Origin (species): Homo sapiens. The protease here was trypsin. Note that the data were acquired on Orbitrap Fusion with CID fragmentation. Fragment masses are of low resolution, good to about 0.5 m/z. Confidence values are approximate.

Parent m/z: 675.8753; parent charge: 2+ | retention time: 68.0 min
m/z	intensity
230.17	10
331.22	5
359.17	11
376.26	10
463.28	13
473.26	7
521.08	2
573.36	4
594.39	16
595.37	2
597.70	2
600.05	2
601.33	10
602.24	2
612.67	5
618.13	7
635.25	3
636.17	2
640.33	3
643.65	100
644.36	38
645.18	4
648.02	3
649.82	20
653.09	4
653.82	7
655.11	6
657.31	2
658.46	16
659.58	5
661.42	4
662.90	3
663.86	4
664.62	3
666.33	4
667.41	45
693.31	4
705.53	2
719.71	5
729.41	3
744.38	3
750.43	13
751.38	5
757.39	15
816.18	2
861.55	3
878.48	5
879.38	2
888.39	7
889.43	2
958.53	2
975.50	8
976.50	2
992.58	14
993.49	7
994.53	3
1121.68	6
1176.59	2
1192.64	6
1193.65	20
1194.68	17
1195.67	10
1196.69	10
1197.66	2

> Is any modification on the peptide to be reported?
Yes, list a TMT 6/10/11-plex tag on the N-terminus and a TMT 6/10/11-plex tag on K8.

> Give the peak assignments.
331.22  a1
359.17  b1
376.26  y1
463.28  y2
473.26  b2
573.36  a3
594.39  y3
595.37  y3 M+1
601.33  b3
602.24  b3 M+1
640.33  b4-H2O
658.46  b4
659.58  b4 M+1
729.41  a5
750.43  y5
751.38  y5 M+1
757.39  b5
861.55  y6-NH3
878.48  y6
879.38  y6 M+1
888.39  b6
889.43  b6 M+1
958.53  b7-NH3
975.50  b7
976.50  b7 M+1
992.58  y7
993.49  y7 M+1

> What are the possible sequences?
[TMT6plex]-ENQGVMSK[TMT6plex], very high

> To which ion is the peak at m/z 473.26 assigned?
For m/z 473.26, the assignment is b2: the first 2 residues (EN), charge 1+.

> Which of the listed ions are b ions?
b1, b2, b3, b4, b5, b6 and b7.

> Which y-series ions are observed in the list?
y1, y2, y3, y5, y6 and y7.